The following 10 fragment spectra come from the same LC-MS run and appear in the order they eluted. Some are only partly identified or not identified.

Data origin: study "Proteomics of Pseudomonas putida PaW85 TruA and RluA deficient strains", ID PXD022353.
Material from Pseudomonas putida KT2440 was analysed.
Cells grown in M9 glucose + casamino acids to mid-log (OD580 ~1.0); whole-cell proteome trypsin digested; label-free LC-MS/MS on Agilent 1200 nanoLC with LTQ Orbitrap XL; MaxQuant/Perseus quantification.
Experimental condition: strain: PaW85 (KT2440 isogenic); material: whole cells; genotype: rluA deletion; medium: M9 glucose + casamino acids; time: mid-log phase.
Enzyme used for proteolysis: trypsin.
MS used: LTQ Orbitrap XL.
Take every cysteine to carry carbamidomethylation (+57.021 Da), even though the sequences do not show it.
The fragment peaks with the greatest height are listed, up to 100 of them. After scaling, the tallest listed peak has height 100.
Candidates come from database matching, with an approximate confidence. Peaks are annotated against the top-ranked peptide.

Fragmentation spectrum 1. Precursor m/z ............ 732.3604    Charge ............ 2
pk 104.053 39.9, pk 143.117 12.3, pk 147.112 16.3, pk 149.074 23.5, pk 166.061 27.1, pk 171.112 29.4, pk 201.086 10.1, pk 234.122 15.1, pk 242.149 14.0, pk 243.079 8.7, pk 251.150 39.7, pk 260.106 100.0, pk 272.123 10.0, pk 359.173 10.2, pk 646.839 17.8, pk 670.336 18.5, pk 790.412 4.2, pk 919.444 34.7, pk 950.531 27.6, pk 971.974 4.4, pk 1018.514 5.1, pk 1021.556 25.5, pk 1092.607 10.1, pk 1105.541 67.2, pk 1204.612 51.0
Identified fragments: 104.053 imm. M; 243.079 b2-NH3; 260.106 b2; 359.173 b3; 919.444 y8; 1018.514 y9; 1105.541 y10; 1204.612 y11
First choice: MQVSVENTSALER, high, 90%

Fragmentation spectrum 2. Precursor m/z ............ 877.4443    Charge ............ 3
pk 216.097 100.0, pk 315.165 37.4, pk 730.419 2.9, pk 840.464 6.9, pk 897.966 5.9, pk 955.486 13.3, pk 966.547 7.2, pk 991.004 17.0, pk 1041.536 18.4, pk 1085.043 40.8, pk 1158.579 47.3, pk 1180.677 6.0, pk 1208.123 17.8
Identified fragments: 216.097 b2; 315.165 b3; 730.419 y6; 840.464 y15++; 897.966 y16++; 955.486 y17++; 966.547 y8; 991.004 y18++; 1041.536 y19++; 1085.043 y20++; 1158.579 y21++; 1180.677 y10; 1208.123 y22++
First choice: SQVFSTADDNQSAVTIHVLQGERK, high, 90%

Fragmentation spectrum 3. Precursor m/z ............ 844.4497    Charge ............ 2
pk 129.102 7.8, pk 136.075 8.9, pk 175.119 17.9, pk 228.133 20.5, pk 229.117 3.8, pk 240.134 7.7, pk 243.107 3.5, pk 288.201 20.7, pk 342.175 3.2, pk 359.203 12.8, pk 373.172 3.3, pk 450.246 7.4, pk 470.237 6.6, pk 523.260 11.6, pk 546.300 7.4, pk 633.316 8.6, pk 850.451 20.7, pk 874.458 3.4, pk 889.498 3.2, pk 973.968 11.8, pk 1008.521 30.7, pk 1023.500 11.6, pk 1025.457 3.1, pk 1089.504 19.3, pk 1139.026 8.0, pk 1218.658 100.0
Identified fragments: 175.119 y1; 228.133 b2; 243.107 int. NQ; 342.175 b3; 450.246 y3; 470.237 b4; 850.451 y7; 1008.521 y9; 1218.658 y11
First choice: LNNQPIGTGPFVFQR, very high, 99%

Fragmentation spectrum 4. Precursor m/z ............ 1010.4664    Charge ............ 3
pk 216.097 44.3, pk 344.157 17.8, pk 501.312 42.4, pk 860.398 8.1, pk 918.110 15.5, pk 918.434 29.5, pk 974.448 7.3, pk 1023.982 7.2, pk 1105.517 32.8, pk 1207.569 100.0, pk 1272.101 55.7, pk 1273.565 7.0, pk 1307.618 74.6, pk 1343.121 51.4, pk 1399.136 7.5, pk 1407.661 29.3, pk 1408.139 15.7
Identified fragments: 216.097 b2; 501.312 y5; 860.398 y15++; 974.448 y17++; 1023.982 y18++; 1105.517 y19++; 1207.569 y21++; 1272.101 y22++; 1307.618 y23++; 1343.121 y24++; 1399.136 y25-NH3++; 1407.661 y25++
First choice: SQEAAEGFYVLDECELRDTAEDGGIVR, moderate, 70% / SQQAAEGFYVLDECELRDTAEDGGIVR at M+1, very low, 20%

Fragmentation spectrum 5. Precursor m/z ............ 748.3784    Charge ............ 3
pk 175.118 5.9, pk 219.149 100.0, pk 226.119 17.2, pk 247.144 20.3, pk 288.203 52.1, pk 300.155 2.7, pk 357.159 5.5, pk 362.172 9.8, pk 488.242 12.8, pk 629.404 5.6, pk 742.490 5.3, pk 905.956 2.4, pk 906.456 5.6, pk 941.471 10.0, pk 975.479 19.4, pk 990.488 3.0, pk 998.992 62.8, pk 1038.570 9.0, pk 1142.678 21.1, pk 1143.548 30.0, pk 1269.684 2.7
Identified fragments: 175.118 y1; 219.149 a2; 247.144 b2; 288.203 y2; 362.172 b3; 629.404 y5; 742.490 y6; 905.956 y16++; 941.471 y17++; 990.488 y18-NH3++; 998.992 y18++; 1142.678 y10
First choice: FVDADDVDSHGTEILLLDLR, high, 90%

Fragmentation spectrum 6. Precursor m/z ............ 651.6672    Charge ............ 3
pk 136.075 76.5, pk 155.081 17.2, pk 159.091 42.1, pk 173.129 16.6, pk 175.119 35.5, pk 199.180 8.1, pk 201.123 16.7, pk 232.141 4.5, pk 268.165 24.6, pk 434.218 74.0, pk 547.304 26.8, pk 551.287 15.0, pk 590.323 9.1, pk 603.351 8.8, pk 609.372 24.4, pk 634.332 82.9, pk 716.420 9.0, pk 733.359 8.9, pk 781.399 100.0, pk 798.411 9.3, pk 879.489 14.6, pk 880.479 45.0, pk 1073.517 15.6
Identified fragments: 155.081 b2; 173.129 int. SL-CO; 175.119 y1; 201.123 int. SL; 268.165 b3; 434.218 y4; 547.304 y5; 634.332 y6; 781.399 y7; 798.411 b9; 880.479 y8; 1073.517 b11
First choice: GPILTDSGGFQVFSLGAMR, very high, 99%

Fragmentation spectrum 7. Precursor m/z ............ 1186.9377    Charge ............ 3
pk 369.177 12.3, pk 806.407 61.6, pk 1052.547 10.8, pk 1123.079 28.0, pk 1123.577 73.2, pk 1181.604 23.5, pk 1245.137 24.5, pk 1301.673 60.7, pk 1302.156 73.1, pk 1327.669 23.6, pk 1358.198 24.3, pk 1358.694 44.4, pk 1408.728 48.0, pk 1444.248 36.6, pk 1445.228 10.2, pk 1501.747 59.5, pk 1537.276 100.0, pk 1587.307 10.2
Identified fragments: 369.177 b4-H2O; 806.407 y8; 1052.547 y10; 1123.079 y22++; 1123.577 y11; 1181.604 b12-H2O; 1245.137 y24++; 1301.673 y25++; 1327.669 y13; 1358.198 y26++; 1358.694 y26++ M+1; 1408.728 y27++; 1444.248 y28++; 1445.228 b29-H2O++; 1501.747 y29++; 1537.276 y30++
First choice: LDGTVADATLLEDGFLKTDAGKGFAFVGPAFTDAK, high, 90%

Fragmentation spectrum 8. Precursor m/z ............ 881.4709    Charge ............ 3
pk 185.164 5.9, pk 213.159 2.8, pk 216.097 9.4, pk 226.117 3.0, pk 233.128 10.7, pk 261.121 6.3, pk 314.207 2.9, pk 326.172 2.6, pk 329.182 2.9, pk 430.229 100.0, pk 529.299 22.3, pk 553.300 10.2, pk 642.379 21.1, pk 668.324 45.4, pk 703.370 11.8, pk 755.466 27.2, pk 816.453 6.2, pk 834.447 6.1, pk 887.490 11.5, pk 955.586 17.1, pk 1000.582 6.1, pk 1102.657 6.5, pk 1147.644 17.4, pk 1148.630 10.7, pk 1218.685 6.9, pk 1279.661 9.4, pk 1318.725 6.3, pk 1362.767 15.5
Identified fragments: 185.164 a2; 213.159 b2; 216.097 int. QS; 226.117 int. PQ; 233.128 int. PY-CO; 261.121 int. PY; 314.207 int. SLI; 326.172 int. PLD; 430.229 y4; 529.299 y5; 553.300 int. PLDQV; 642.379 y6; 668.324 int. PLDQVD; 755.466 y7; 955.586 y9; 1102.657 y10; 1279.661 b12; 1362.767 y12
First choice: IVPLDQVDPQSSPYFSLIIVPGEK at M+1, low, 60% / IVPLDEVDPQSSPYFSLIIVPGEK, very low, 30%

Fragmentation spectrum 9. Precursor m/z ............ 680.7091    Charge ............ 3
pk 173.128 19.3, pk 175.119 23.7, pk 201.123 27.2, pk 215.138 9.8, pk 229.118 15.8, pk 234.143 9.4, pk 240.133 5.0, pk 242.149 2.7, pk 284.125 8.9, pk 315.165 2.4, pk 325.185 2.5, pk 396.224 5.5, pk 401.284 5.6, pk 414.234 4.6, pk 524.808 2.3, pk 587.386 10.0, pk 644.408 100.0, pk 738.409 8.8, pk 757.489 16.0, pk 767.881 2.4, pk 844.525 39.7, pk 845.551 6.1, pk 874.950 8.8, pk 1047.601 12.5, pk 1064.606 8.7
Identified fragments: 173.128 int. SL-CO; 175.119 y1; 201.123 int. SL; 240.133 b3-H2O; 315.165 b4; 396.224 b5-H2O; 401.284 y3; 414.234 b5; 587.386 y5; 644.408 y6; 757.489 y7; 844.525 y8; 1064.606 y10
First choice: GSLGVLSSFGAGYSIGSVILR, high, 90%

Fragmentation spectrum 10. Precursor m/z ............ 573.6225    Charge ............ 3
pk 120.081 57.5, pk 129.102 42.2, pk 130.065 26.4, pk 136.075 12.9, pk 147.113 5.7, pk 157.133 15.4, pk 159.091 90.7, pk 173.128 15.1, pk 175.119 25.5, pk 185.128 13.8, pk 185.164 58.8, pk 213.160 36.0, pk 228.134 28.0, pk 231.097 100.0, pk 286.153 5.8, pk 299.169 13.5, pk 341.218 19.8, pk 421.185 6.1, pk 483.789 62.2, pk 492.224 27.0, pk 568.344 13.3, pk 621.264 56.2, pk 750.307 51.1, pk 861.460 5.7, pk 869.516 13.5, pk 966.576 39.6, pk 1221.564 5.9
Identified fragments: 157.133 int. AL-CO; 159.091 imm. W; 175.119 y1; 185.128 int. AL; 185.164 a2; 213.160 b2; 286.153 int. VW; 421.185 y3; 492.224 y4; 621.264 y5; 750.307 y6; 1221.564 y10
First choice: LVVWALTWEEAMDR, very high, 99%